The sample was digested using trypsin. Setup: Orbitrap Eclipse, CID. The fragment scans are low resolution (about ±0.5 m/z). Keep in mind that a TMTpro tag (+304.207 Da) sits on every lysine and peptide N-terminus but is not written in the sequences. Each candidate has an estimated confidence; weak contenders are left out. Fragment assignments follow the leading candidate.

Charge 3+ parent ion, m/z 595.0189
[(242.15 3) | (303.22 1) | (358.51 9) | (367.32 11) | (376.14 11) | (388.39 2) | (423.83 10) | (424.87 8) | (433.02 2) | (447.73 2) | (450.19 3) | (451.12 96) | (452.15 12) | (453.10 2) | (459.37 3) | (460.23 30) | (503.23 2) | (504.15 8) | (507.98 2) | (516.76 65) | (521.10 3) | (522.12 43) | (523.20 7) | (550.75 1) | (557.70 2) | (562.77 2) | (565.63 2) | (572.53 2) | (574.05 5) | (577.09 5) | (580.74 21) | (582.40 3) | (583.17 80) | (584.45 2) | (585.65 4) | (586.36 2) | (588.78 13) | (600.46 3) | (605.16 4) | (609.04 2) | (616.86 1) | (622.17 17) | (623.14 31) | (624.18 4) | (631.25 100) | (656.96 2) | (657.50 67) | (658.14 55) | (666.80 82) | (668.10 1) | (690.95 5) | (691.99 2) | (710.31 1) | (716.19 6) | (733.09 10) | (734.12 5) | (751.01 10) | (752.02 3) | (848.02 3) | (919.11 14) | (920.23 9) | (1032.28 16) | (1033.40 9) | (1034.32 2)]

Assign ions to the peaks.
451.12  y1+ +K
522.12  y2+ +A
623.14  y3+ +T
751.01  y4+ +Q
376.14  y4++
919.11  b6+
460.23  b6++
1032.28  b7+ +I
516.76  b7++
580.74  b8++ +Q
631.25  b9++ +T
666.80  b10++ +A
504.15  y2-H2O+
605.16  y3-H2O+
733.09  y4-H2O+
622.17  b9-H2O++
657.50  b10-H2O++
452.15  y1+ 13C
523.20  y2+ 13C
624.18  y3+ 13C
752.02  y4+ 13C
920.23  b6+ 13C
1033.40  b7+ 13C

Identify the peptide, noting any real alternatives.
LTAEEAIQTAK (0.99)